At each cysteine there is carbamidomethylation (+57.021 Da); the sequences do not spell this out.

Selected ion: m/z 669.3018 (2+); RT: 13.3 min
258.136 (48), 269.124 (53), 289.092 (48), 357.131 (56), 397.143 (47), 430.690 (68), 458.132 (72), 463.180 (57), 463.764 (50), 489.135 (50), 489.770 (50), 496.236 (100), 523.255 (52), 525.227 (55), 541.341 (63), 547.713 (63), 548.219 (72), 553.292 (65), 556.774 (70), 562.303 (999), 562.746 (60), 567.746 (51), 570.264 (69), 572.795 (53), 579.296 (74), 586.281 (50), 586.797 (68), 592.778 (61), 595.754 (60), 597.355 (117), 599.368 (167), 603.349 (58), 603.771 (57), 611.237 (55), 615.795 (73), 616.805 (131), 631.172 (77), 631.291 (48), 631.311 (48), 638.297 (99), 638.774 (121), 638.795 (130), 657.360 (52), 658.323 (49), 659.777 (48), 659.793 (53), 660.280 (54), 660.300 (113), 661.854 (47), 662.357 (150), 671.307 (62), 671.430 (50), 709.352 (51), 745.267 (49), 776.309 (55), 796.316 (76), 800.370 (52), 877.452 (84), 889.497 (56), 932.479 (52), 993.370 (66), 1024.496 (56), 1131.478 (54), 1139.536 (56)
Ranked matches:
  MCGRAAEAAASSR	weak
Measured neutral mass: 1336.589 Da
Peak labels: 562.303: y6 | 660.300: p-18(2+) | 776.309: b7

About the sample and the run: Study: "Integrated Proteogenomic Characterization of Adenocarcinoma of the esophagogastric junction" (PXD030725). Sample origin: Homo sapiens. Experimental condition: material: esophagogastric junction tissue. The peptides result from digestion with trypsin. Measurements were performed with autoflex as the instrument.